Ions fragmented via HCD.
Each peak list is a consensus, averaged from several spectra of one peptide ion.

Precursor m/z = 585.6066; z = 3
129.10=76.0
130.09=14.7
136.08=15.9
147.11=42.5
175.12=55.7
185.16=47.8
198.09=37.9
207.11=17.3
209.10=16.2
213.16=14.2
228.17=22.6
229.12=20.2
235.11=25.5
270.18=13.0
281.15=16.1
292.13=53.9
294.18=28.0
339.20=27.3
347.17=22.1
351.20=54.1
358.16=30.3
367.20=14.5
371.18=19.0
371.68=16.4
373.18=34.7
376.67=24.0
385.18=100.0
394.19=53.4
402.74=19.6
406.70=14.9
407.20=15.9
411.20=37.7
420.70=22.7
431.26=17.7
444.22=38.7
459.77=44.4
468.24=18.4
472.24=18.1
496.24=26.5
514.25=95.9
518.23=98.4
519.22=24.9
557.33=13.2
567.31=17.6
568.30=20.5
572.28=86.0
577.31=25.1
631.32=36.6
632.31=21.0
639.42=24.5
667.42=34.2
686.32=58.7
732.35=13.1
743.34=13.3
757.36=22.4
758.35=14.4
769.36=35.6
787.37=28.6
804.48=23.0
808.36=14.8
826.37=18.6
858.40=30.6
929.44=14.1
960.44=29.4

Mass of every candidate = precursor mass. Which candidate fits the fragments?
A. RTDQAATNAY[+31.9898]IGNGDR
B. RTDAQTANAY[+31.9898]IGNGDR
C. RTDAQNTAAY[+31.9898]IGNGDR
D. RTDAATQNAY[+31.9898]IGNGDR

Final answer: C, RTDAQNTAAY[+31.9898]IGNGDR. b and y ions matched: 9 for A, 10 for B, 13 for C and 9 for D.

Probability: 0.99
Fragment matches: 136.08: imm(Y), 175.12: y1, 347.17: y3, 373.18: b3, 385.18: b7-H2O 2+, 394.19: b7 2+, 420.70: b8-H2O 2+, 444.22: b4, 518.23: y5, 572.28: b5, 631.32: y6, 632.31: y6 iso1, 686.32: b6, 769.36: b7-H2O, 787.37: b7, 808.36: y7-H2O, 826.37: y7, 858.40: b8, 929.44: b9